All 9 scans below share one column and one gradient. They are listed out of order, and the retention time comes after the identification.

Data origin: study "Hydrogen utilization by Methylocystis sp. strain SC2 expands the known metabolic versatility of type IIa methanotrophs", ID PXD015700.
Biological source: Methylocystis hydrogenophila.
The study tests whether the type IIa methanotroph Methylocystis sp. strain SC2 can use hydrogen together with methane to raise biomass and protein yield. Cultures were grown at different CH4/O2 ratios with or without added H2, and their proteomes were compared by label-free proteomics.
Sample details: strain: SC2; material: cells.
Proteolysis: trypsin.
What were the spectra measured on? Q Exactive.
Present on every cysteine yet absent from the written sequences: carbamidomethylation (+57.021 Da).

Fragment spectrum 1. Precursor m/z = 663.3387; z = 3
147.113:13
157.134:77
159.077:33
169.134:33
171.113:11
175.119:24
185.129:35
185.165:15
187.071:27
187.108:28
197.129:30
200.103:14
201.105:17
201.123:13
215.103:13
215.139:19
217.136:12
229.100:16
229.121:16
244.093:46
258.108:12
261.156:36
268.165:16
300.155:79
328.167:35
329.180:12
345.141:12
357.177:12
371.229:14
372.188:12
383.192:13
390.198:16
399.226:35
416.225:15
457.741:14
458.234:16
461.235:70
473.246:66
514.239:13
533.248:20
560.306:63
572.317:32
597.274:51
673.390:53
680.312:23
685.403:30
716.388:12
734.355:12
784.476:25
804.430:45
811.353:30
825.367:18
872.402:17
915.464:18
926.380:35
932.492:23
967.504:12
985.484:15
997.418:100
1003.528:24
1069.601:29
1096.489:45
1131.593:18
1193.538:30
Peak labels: 147.113 -> y1+, 157.134 -> a2+, 185.129 -> b2+, 200.103 -> internal-GAA, 261.156 -> y2+, 300.155 -> b3+, 371.229 -> a4+, 372.188 -> y3-H2O+, 390.198 -> y3+, 399.226 -> b4+, 457.741 -> y8-H2O++, 458.234 -> y8-NH3++, 461.235 -> y4+, 560.306 -> y5+, 673.390 -> y6+, 804.430 -> y7+, 915.464 -> y8-NH3+, 932.492 -> y8+, 985.484 -> b10+, 1003.528 -> y9+, 1131.593 -> y11+
First choice: AIDVIDETGAAQMLVAENK
Conf.: confident
Likely also present: MPVADMFWGDR [z=2] - 175.119 -> y1+, 229.100 -> b2+, 328.167 -> b3+, 533.248 -> y4+, 680.312 -> y5+, 811.353 -> y6+, 926.380 -> y7+, 997.418 -> y8+, 1096.489 -> y9+, 1193.538 -> y10+
RT: 86.7 min

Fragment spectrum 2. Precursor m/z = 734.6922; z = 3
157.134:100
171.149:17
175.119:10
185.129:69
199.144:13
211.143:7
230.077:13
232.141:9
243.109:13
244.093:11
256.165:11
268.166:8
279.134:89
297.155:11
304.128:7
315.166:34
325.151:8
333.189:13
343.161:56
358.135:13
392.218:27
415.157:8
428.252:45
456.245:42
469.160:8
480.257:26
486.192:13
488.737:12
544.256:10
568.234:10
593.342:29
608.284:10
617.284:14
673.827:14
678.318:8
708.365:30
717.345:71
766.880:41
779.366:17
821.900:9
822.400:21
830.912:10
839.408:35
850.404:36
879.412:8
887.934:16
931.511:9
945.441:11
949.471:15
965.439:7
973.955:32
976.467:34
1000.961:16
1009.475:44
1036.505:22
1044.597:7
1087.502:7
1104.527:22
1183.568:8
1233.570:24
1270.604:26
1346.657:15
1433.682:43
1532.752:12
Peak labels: 157.134 -> a2+, 175.119 -> y1+, 185.129 -> b2+, 230.077 -> internal-DN, 232.141 -> y2+, 243.109 -> internal-NQ, 244.093 -> internal-AGD, 256.165 -> b3+, 297.155 -> internal-QVS-H2O, 315.166 -> internal-QVS, 333.189 -> y3+, 358.135 -> internal-DNQ, 415.157 -> internal-GDNQ, 428.252 -> internal-QVSL, 480.257 -> y4+, 488.737 -> y8++, 544.256 -> y9-NH3++, 593.342 -> y5+, 608.284 -> y10-H2O++, 617.284 -> y10++, 673.827 -> y11++, 708.365 -> y6+, 717.345 -> y12++, 766.880 -> y13++, 821.900 -> y14-H2O++, 822.400 -> y14-NH3++, 830.912 -> y14++, 839.408 -> y7+, 879.412 -> y15-NH3++, 887.934 -> y15++, 945.441 -> y16++, 965.439 -> y17-NH3++, 973.955 -> y17++, 976.467 -> y8+, 1000.961 -> y18-NH3++, 1009.475 -> y18++, 1087.502 -> y9-NH3+, 1104.527 -> y9+, 1233.570 -> y10+, 1346.657 -> y11+, 1433.682 -> y12+, 1532.752 -> y13+
First choice: ALAGDNQVSLEQHMDIFTGR
Conf.: confident
RT: 76.9 min

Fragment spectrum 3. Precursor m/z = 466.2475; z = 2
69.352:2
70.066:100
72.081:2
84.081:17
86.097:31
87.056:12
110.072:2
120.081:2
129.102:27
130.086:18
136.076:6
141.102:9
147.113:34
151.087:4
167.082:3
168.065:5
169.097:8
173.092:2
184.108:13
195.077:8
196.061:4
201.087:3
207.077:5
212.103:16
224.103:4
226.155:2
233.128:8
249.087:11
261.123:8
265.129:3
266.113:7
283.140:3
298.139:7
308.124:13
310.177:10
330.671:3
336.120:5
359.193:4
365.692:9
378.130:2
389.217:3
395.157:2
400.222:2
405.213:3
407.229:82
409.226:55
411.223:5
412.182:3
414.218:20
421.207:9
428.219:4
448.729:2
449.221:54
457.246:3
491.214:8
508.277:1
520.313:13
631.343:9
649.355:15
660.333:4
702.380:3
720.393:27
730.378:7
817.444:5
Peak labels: 70.066 -> imm P, 84.081 -> imm K-NH3, 86.097 -> imm L/I, 87.056 -> a1+, 129.102 -> y1-H2O+, 130.086 -> y1-NH3+, 136.076 -> imm Y, 141.102 -> internal-PA-CO, 147.113 -> y1+, 169.097 -> internal-PA, 173.092 -> internal-AE-CO, 184.108 -> a2+, 195.077 -> b2-NH3+, 201.087 -> internal-AE, 212.103 -> b2+, 233.128 -> internal-PY-CO, 261.123 -> internal-PY, 265.129 -> b3-H2O+, 266.113 -> b3-NH3+, 283.140 -> b3+, 298.139 -> internal-PAE, 310.177 -> y2+, 389.217 -> y3-H2O+, 395.157 -> b4-NH3+, 400.222 -> y7-H2O++, 407.229 -> y3+, 409.226 -> y7++, 411.223 -> internal-PAEL, 412.182 -> b4+, 457.246 -> p-H2O++, 508.277 -> internal-PAELP, 520.313 -> y4+, 631.343 -> y5-H2O+, 649.355 -> y5+, 702.380 -> y6-H2O+, 720.393 -> y6+, 817.444 -> y7+
First choice: NPAELPYK
Conf.: confident
RT: 36.1 min

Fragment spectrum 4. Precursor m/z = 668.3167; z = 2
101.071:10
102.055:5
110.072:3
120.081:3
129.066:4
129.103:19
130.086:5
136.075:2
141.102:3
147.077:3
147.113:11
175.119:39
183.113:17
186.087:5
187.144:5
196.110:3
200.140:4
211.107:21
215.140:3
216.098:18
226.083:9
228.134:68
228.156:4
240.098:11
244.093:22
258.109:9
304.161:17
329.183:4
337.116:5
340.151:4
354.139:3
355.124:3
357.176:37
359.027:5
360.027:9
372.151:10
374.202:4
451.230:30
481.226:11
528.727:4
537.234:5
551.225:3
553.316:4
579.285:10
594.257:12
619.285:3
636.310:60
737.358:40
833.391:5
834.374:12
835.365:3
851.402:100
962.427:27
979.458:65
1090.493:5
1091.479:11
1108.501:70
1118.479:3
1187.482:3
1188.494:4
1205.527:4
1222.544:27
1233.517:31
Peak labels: 101.071 -> imm Q, 102.055 -> imm E, 120.081 -> imm F, 175.119 -> y1+, 186.087 -> internal-GQ, 200.140 -> a2+, 211.107 -> b2-NH3+, 216.098 -> internal-NT, 226.083 -> internal-NE-H2O, 228.134 -> b2+, 240.098 -> internal-EQ-H2O, 244.093 -> internal-NE, 258.109 -> internal-EQ, 304.161 -> y2+, 329.183 -> a3+, 340.151 -> b3-NH3+, 354.139 -> internal-NEQ-H2O, 357.176 -> b3+, 372.151 -> internal-NEQ, 451.230 -> y3+, 481.226 -> y8-H2O++, 579.285 -> y4+, 619.285 -> y5-NH3+, 636.310 -> y5+, 737.358 -> y6+, 833.391 -> y7-H2O+, 834.374 -> y7-NH3+, 851.402 -> y7+, 962.427 -> y8-NH3+, 979.458 -> y8+, 1090.493 -> y9-H2O+, 1091.479 -> y9-NH3+, 1108.501 -> y9+, 1205.527 -> y10-NH3+, 1222.544 -> y10+
First choice: INEQNTGQFER
Conf.: confident
RT: 26.6 min

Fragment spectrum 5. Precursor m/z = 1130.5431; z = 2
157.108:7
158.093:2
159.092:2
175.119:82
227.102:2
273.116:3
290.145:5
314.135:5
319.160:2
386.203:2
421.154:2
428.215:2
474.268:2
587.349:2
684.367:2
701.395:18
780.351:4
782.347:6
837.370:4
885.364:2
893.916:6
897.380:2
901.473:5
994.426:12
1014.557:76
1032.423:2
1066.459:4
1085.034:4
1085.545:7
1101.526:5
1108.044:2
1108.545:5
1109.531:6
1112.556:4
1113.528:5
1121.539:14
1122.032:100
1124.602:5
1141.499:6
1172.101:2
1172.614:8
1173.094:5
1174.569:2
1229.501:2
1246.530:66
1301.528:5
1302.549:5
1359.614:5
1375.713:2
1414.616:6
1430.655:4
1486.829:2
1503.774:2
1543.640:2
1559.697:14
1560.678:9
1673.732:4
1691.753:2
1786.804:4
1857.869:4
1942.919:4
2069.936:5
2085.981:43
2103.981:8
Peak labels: 157.108 -> y1-H2O+, 158.093 -> y1-NH3+, 175.119 -> y1+, 273.116 -> y2-NH3+, 290.145 -> y2+, 386.203 -> y3-NH3+, 428.215 -> internal-IAEN, 474.268 -> y4+, 587.349 -> y5+, 684.367 -> y6-NH3+, 701.395 -> y6+, 780.351 -> b13++, 837.370 -> b14++, 885.364 -> b7+, 893.916 -> b15++, 901.473 -> y8+, 1014.557 -> y9+, 1032.423 -> b8+, 1112.556 -> y10-NH3+, 1121.539 -> p-H2O++, 1122.032 -> p-NH3++, 1229.501 -> b10-NH3+, 1246.530 -> b10+, 1359.614 -> b11+, 1375.713 -> y12+, 1430.655 -> b12+, 1503.774 -> y13+, 1559.697 -> b13+, 1673.732 -> b14+, 1786.804 -> b15+, 1857.869 -> b16+, 2085.981 -> b18+, 2103.981 -> y18+
First choice: RYYGGCQFVDIAENLAIDR
Conf.: confident
RT: 92.0 min

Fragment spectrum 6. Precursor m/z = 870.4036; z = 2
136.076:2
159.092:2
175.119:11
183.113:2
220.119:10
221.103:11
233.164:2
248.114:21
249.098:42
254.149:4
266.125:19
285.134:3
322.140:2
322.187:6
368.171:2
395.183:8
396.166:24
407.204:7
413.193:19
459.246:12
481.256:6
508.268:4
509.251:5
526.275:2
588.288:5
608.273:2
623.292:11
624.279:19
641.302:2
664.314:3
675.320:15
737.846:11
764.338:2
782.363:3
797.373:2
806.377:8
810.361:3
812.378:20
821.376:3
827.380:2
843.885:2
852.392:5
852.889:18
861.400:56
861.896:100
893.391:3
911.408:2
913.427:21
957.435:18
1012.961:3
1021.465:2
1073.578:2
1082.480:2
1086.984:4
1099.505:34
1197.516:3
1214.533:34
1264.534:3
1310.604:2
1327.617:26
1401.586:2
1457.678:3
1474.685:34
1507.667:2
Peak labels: 159.092 -> imm W, 175.119 -> y1+, 248.114 -> b2-H2O+, 249.098 -> b2-NH3+, 266.125 -> b2+, 285.134 -> internal-HF, 322.187 -> y2+, 395.183 -> b3-H2O+, 396.166 -> b3-NH3+, 413.193 -> b3+, 459.246 -> y3+, 508.268 -> b4-H2O+, 509.251 -> b4-NH3+, 526.275 -> b4+, 588.288 -> y4+, 623.292 -> b5-H2O+, 624.279 -> b5-NH3+, 641.302 -> b5+, 664.314 -> y10++, 675.320 -> y5+, 737.846 -> y11++, 797.373 -> y12-H2O++, 806.377 -> y12++, 810.361 -> b6-NH3+, 812.378 -> y6+, 827.380 -> b6+, 861.400 -> p-H2O++, 861.896 -> p-NH3++, 911.408 -> b7-NH3+, 913.427 -> y7+, 1082.480 -> y8-NH3+, 1099.505 -> y8+, 1197.516 -> y9-NH3+, 1214.533 -> y9+, 1264.534 -> b10-NH3+, 1327.617 -> y10+, 1401.586 -> b11-NH3+, 1474.685 -> y11+
First choice: QHFIDWTHSEHFR
Conf.: confident
RT: 49.7 min

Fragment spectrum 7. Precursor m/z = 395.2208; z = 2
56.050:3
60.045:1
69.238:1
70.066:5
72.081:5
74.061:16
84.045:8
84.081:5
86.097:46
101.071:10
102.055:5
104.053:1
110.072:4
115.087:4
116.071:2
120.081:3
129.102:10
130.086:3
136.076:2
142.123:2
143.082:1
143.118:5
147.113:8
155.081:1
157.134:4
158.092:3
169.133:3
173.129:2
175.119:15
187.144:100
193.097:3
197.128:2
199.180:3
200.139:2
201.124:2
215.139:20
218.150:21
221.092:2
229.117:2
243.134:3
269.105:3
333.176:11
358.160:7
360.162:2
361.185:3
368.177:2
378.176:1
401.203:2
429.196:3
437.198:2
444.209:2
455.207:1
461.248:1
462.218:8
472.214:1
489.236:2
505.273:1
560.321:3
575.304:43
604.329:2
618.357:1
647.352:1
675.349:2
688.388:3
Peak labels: 74.061 -> a1+, 84.045 -> imm E-H2O, 84.081 -> imm K-NH3, 86.097 -> imm L/I, 102.055 -> imm E, 129.102 -> y1-H2O+, 130.086 -> y1-NH3+, 147.113 -> y1+, 187.144 -> a2+, 197.128 -> b2-H2O+, 200.139 -> y2-H2O+, 201.124 -> y2-NH3+, 215.139 -> b2+, 218.150 -> y2+, 243.134 -> internal-LE, 333.176 -> y3+, 358.160 -> internal-LED, 429.196 -> internal-LEDA, 444.209 -> y4-H2O+, 462.218 -> y4+, 575.304 -> y5+, 688.388 -> y6+
First choice: TLLEDAK
Conf.: confident
RT: 30.1 min

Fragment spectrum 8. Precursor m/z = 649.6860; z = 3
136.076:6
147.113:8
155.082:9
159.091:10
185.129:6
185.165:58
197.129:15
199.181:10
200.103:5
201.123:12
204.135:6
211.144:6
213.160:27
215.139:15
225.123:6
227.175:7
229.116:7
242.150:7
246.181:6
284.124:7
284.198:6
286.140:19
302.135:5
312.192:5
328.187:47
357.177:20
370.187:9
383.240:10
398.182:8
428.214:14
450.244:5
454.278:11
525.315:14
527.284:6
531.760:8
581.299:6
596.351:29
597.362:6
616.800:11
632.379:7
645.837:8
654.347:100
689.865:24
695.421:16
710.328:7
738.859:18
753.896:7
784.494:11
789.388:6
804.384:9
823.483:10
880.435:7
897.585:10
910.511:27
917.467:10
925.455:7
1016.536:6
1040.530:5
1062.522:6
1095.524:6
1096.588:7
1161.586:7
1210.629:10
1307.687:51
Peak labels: 147.113 -> y1+, 155.082 -> internal-PG, 159.091 -> imm W, 185.165 -> a2+, 200.103 -> internal-GAA, 201.123 -> internal-DL-CO, 213.160 -> b2+, 229.116 -> internal-DL, 242.150 -> internal-LGA, 246.181 -> y2+, 286.140 -> internal-DLG, 328.187 -> b3+, 357.177 -> internal-DLGA, 383.240 -> y3+, 398.182 -> internal-PGGW, 454.278 -> y4+, 525.315 -> y5+, 596.351 -> y6+, 645.837 -> y13-NH3++, 654.347 -> y13++, 689.865 -> y14++, 695.421 -> y7+, 753.896 -> y16++, 823.483 -> y8+, 910.511 -> y9+, 1096.588 -> y10+, 1210.629 -> y12+, 1307.687 -> y13+
First choice: IVDLGAAPGGWSQVAAAHVK
Conf.: confident
RT: 73.6 min

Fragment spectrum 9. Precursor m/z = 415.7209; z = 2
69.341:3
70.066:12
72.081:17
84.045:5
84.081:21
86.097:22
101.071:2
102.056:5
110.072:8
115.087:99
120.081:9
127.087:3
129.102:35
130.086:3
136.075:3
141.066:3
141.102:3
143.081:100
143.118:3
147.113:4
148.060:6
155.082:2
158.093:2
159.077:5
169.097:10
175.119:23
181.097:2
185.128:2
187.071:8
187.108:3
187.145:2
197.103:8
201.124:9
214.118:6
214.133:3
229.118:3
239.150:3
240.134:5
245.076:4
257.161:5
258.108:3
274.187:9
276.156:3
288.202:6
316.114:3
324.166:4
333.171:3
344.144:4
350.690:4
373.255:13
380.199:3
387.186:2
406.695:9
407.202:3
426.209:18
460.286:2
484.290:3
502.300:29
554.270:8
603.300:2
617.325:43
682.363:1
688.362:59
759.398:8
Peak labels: 72.081 -> imm V, 84.045 -> imm E-H2O, 102.056 -> imm E, 115.087 -> a2+, 143.081 -> b2+, 158.093 -> y1-NH3+, 159.077 -> internal-AD-CO, 175.119 -> y1+, 187.071 -> internal-AD, 201.124 -> internal-EV-CO, 214.118 -> b3+, 229.118 -> internal-EV, 245.076 -> internal-DE, 257.161 -> y2-NH3+, 258.108 -> internal-AAD, 274.187 -> y2+, 316.114 -> internal-ADE, 344.144 -> internal-DEV, 373.255 -> y3+, 380.199 -> y7++, 484.290 -> y4-H2O+, 502.300 -> y4+, 617.325 -> y5+, 688.362 -> y6+, 759.398 -> y7+
First choice: AAADEVVR
Conf.: confident
RT: 19.0 min